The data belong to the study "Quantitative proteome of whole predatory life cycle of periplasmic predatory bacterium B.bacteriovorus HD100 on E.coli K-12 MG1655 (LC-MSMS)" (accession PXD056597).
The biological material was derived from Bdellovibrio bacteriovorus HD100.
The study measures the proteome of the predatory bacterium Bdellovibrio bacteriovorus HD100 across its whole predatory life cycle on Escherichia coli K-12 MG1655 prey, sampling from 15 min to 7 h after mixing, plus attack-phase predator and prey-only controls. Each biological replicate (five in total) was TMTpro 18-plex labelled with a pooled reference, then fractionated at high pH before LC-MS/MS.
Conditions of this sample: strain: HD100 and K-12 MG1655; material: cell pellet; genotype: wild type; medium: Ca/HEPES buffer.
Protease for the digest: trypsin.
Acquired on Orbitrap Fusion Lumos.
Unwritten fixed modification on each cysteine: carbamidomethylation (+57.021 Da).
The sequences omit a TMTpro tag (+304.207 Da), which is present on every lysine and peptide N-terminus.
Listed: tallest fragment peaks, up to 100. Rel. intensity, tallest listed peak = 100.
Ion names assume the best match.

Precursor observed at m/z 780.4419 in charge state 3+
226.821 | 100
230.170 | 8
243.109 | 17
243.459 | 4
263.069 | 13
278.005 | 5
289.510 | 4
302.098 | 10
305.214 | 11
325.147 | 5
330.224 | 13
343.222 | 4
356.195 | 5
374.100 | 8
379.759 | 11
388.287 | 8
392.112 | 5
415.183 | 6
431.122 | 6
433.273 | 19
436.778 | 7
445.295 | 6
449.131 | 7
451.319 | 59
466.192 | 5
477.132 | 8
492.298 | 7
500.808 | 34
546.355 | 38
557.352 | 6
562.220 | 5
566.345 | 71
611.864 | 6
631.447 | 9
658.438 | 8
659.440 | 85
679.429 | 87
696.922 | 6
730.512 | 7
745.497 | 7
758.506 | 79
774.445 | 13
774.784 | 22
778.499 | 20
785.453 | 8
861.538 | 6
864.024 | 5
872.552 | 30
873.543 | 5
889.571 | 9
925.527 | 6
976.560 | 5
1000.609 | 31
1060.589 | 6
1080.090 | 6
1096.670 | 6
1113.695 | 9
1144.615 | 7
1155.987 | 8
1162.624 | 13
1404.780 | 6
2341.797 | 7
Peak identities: 451.319 [y1 +K], 566.345 [y2 +D], 679.429 [y3 +L], 778.499 [y4 +V], 925.527 [y5 +M(ox)], 433.273 [b1 +Q], 546.355 [b2 +L], 659.440 [b3 +L], 758.506 [b4 +V], 872.552 [b5 +N], 1000.609 [b6 +Q], 1113.695 [b7 +L], 861.538 [y5-CH4SO], 976.560 [y6-CH4SO], 1162.624 [y8-CH4SO], 1096.670 [b7-NH3], 631.447 [a3], 730.512 [a4], 774.445 [prec-H2O³⁺], 243.109 [int(NQ)], 263.069 [int(DM(ox))], 302.098 [int(GED)], 356.195 [int(NQL)], 374.100 [int(EDM(ox)-H2O)], 392.112 [int(EDM(ox))], 415.183 [int(LGED)], 449.131 [int(GEDM(ox))], 305.214 [intact tag], 774.784 [prec-H2O³⁺+i]
Leading candidate: QLLVNQLGEDM(ox)VLDK
Certainty: confident
Competing matches: nothing close
Modifications: oxidation on M11; Chemical formula: C90[13C]14H177N21[15N]4O32S; Backbone bonds with an ion: 12 of 14; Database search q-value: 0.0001; Taxon: Bdellovibrio bacteriovorus; Observed mass: 2338.304 Da; Order not shown by the fragments: G8-D10